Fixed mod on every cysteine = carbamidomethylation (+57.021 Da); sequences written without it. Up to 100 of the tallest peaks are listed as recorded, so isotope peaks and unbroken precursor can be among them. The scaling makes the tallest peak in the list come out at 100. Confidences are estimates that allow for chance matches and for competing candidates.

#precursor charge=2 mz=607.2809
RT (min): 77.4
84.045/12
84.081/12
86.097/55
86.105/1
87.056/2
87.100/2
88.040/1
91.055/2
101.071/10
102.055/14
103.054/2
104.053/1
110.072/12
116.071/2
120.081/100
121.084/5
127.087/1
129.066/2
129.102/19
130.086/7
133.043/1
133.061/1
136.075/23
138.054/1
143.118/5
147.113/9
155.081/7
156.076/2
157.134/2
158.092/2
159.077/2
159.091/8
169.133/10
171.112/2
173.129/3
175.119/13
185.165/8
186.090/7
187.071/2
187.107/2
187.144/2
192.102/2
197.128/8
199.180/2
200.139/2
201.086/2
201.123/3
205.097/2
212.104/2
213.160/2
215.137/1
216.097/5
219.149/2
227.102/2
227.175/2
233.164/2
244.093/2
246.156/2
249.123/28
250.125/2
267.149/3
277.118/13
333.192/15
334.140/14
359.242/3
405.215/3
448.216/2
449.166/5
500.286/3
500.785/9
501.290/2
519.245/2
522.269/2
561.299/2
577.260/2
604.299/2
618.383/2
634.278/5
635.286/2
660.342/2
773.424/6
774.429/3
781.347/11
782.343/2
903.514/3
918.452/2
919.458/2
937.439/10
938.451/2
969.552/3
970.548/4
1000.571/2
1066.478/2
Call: FEGVFGEDWK [99%]
Modifications: none; Elemental formula: C58H76N12O17; Monoisotopic mass: 1212.5451 Da; Mass error: +1.7 ppm; Intensity explained: 51%; Backbone bonds with an ion: 9 of 9; Protein: Nucleoside-diphosphate kinase (PANT1444_LOCUS9086, A0A7S0EJZ2); Observed mass: 1212.547 Da; Order not fixed by the main ion series: none
Fragment assignments: immonium E-H2O = 84.045, immonium K-NH3 = 84.081, immonium D = 88.040, immonium E = 102.055, immonium F = 120.081, immonium F isotope = 121.084, y_1-H2O = 129.102, y_1-NH3 = 130.086, y_1 = 147.113, immonium W = 159.091, a_2 = 249.123, a_2 isotope = 250.125, b_2 = 277.118, y_2 = 333.192, b_3 = 334.140, y_3 = 448.216, FGED internal = 449.166, y_4 = 577.260, y_5 = 634.278, y_5 isotope = 635.286, y_6 = 781.347, y_8 = 937.439, y_9 = 1066.478

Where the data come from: The material is from Phaeocystis antarctica. Enzyme used for proteolysis: trypsin. The mass spectrometer was Q Exactive.